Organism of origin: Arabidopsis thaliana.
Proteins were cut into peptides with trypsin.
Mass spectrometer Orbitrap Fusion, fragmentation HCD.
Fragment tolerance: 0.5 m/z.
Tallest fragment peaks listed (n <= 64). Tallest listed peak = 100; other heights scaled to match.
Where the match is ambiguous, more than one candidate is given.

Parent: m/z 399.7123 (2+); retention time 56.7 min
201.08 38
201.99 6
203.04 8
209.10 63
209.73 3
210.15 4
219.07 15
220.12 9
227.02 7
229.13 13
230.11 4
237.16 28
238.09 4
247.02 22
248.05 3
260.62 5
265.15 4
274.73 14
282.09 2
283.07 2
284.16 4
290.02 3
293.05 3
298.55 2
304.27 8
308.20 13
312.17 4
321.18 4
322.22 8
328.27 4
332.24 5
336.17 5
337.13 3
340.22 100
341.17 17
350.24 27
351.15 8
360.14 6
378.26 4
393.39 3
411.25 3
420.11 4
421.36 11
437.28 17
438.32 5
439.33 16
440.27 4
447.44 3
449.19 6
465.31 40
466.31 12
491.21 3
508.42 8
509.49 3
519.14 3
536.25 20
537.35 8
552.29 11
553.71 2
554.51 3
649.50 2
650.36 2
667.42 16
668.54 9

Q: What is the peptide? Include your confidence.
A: MDLVHAL
Assignment confidence: 95%

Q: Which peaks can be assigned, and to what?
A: y3 at 340.22 | b2 at 247.02 | y6 or b6 at 667.42 | y4 at 439.33 | a2 at 219.07 | b2-H2O at 229.13 | y5 at 552.29 | y3-H2O at 322.22 | y2 at 203.04 | b3 at 360.14 | a3 at 332.24 | y4 iso1 at 440.27

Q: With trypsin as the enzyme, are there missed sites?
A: There are none.